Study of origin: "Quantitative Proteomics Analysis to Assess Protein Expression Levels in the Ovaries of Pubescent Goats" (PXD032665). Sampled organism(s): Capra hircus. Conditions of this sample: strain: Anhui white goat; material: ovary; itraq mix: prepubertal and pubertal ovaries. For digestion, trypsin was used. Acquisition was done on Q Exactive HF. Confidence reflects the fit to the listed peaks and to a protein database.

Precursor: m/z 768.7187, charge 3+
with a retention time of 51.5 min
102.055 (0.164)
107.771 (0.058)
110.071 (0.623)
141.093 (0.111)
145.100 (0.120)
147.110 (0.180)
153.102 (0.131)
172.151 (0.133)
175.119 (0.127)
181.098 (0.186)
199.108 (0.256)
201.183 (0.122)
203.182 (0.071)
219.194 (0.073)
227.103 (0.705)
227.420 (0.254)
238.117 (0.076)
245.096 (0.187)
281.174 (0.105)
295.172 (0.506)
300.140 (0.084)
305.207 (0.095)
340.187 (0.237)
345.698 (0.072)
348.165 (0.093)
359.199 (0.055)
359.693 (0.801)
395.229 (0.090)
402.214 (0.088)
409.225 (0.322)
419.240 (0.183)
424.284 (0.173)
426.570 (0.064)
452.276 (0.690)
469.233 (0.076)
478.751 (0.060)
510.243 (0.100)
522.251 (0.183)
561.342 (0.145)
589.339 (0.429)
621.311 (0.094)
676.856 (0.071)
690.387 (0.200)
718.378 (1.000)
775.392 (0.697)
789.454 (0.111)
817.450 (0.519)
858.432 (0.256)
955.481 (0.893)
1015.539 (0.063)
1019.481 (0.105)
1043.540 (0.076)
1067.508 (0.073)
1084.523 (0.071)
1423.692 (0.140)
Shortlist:
1. [+304.2054]-FHEVPELEPMGP[+15.9949]VCPFR (possible, 45%)
2. [+304.2054]-FHEVPELEPM[+15.9949]GPVCPFR (unlikely, 30%)
3. [+304.2054]-FHEVPELEP[+15.9949]MGPVCPFR (unlikely, 20%)
Observed mass: 2303.134 Da
Fragment assignments for the leading candidate: 175.119 y1 +R | 419.240 y3 +PF | 522.251 y4 +C | 621.311 y5 +V | 1019.481 y9 | 510.243 y9++ | 452.276 b1 +[+304.2054]-F | 589.339 b2 +H | 295.172 b2++ | 718.378 b3 +E | 359.693 b3++ | 817.450 b4 +V | 409.225 b4++ | 1043.540 b6 +PE | 402.214 y3-NH3 | 424.284 a1 | 561.342 a2 | 690.387 a3 | 789.454 a4 | 199.108 int. PE-CO | 227.103 int. PE | 340.187 int. PEL | 102.055 imm E | 110.071 imm H